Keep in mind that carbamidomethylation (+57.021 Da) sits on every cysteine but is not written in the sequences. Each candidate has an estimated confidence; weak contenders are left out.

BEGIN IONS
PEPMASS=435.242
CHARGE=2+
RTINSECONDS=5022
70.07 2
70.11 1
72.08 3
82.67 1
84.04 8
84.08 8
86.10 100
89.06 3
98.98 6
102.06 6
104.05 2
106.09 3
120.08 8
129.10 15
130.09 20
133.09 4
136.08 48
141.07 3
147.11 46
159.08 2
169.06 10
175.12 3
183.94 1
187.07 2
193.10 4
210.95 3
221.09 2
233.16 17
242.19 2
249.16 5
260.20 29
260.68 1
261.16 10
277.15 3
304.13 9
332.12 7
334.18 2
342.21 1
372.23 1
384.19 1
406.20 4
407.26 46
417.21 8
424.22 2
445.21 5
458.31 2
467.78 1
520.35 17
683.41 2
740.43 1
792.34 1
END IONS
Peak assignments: 84.04 immonium E-H2O | 84.08 immonium K-NH3 | 86.10 immonium L/I | 102.06 a1 | 120.08 immonium F | 129.10 y1-H2O | 130.09 y1-NH3 | 136.08 immonium Y | 147.11 y1 | 159.08 a2 | 169.06 b2-H2O | 187.07 b2 | 193.10 int. GY-CO | 221.09 int. GY | 233.16 int. LF-CO | 242.19 y2-H2O | 249.16 int. YL-CO | 260.20 y2 | 260.68 y4++ | 261.16 int. LF | 277.15 int. YL | 332.12 b3-H2O | 334.18 int. GYL | 342.21 y5++ | 407.26 y3 | 424.22 int. YLF | 445.21 b4-H2O | 520.35 y4 | 683.41 y5 | 740.43 y6
Assignment: EGYLFIK, 0.99
Theoretical neutral mass: 868.4695 Da | Matched intensity: 87% | Backbone bonds with an ion: 6 of 6 | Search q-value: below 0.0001 | Protein: Fatty acid beta-hydroxylating cytochrome P450 (BATR1942_19655, A0ABN3ZH56) | Location: 22-28 | Species: Bacillus atrophaeus | Precursor neutral mass: 868.469 Da | Residues the ladder does not order: none

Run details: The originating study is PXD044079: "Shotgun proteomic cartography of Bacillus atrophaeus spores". Organism of origin: Bacillus atrophaeus ATCC 9372. The sample: strain: ATCC 9372; material: spores; extract: SDS-PAGE single band, trypsin digest. Proteins were proteolysed with trypsin. The mass spectrometer used for acquisition was Q Exactive HF.